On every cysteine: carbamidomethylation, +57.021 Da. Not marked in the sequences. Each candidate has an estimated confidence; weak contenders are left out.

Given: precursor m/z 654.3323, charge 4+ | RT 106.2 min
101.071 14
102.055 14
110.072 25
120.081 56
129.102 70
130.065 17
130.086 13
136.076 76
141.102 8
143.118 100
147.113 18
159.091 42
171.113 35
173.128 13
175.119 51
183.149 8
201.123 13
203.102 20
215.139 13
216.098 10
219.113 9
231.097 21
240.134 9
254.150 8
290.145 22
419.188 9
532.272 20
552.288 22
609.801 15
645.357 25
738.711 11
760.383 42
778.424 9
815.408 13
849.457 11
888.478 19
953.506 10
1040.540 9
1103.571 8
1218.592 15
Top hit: AVTELGRPVAESWN(+0.98)SQKDILEDR
Est. probability: 99%
Modified residues: deamidation on N14 | Elemental formula: C112H180N32O40 | Calculated monoisotopic mass: 2613.3035 Da | Backbone bonds with an ion: 11 of 22 | Neutral mass: 2613.300 Da
Marked peaks: 101.071 = immonium Q, 102.055 = immonium E, 143.118 = a2, 159.091 = immonium W, 171.113 = b2, 173.128 = int. VT-CO, 175.119 = y1, 201.123 = int. VT, 203.102 = int. TE-CO, 216.098 = int. SQ, 231.097 = int. TE, 254.150 = b3-H2O, 290.145 = y2, 419.188 = y3, 532.272 = y4, 552.288 = y9^2, 609.801 = y10^2, 645.357 = y5, 738.711 = y19^3, 760.383 = y6, 815.408 = y21^3, 888.478 = y7, 1103.571 = y9, 1218.592 = y10

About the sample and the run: organism=Homo sapiens. Sample details: material: peripheral blood mononuclear cells; treatment: untreated control; extract: cytoplasmic proteins; method: LC-MS/MS, Q Exactive. Ions fragmented via HCD.